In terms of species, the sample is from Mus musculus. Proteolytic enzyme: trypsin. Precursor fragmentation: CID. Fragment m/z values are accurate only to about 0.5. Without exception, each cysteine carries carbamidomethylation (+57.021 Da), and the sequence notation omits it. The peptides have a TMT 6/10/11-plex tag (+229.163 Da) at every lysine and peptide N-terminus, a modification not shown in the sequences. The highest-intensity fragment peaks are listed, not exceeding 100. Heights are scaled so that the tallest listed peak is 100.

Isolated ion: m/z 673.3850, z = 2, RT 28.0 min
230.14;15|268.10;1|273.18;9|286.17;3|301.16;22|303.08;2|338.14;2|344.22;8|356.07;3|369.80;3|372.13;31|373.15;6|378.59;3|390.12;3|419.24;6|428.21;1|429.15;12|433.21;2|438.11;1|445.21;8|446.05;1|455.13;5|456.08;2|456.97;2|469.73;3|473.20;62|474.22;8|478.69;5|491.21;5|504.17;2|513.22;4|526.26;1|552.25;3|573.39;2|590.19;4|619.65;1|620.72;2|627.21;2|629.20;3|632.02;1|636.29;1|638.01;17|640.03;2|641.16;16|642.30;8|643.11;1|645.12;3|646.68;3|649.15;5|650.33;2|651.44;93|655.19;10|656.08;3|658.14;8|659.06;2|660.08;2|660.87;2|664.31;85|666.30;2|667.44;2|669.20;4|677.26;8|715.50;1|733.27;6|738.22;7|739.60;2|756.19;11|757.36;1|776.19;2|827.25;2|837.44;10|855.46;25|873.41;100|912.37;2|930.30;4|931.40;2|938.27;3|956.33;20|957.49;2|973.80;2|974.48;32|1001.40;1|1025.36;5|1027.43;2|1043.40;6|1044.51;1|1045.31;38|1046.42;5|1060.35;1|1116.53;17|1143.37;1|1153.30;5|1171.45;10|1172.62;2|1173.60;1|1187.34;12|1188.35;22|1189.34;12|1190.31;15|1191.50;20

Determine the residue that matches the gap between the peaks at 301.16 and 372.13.
With a residue mass of 71.04, alanine (A) matches the gap of 70.97.

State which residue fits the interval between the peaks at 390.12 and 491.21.
That is a gap of 101.09, so it matches threonine (T) (residue mass 101.05).

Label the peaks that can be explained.
303.08 y2; 390.12 y3; 491.21 y4; 590.19 y5; 677.26 y6; 873.41 y8; 974.48 y9; 1045.31 y10; 301.16 b1; 372.13 b2; 473.20 b3; 669.20 b5; 855.46 b7; 1043.40 b9; 1171.45 b10; 1027.43 y10-H2O; 455.13 b3-H2O; 552.25 b4-H2O; 837.44 b7-H2O; 273.18 a1; 344.22 a2; 445.21 a3; 956.33 b8 or y9-H2O; 664.31 parent-H2O^2; 1044.51 b9 isotope; 1046.42 y10 isotope; 1172.62 b10 isotope

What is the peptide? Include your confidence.
AATPVSVTSQR, probability 99%

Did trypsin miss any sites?
No missed cleavages.